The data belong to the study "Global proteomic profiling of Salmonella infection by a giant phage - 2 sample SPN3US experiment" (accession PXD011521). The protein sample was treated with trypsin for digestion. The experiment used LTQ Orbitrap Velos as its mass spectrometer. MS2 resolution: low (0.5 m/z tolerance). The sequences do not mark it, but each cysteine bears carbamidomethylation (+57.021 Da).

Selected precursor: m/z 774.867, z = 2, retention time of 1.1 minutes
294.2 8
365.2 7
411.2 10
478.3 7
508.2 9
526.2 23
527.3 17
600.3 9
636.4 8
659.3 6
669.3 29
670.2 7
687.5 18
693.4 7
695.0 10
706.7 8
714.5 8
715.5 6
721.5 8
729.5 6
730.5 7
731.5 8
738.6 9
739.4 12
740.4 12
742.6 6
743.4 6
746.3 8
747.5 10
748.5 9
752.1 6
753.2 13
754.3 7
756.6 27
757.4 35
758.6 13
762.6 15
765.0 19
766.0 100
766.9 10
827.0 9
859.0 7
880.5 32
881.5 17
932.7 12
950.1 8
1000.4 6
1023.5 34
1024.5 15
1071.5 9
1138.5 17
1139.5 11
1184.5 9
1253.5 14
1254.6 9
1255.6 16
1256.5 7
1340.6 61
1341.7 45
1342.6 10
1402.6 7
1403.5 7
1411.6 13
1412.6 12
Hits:
1. HASDEEPFSALAFK 0.99
Modifications: none; Chemical formula: C70H101N17O23; Monoisotopic mass: 1547.7256 Da; Share of listed intensity explained: 50%; Bond coverage: 11 of 13; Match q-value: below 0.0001; Measured neutral mass: 1547.719 Da; Residues the ladder does not order: P7-F8
Peaks accounted for:
y2	294.2
y3	365.2
b4	411.2
y4	478.3
y6	636.4
b6	669.3
b6 M+1	670.2
parent-H2O++	766.0
y8	880.5
y8 M+1	881.5
b9	1000.4
b10	1071.5
y10	1138.5
y10 M+1	1139.5
b11	1184.5
y11	1253.5
y11 M+1	1254.6
b12	1255.6
b12 M+1	1256.5
y12	1340.6
y12 M+1	1341.7
b13	1402.6
b13 M+1	1403.5
y13	1411.6
y13 M+1	1412.6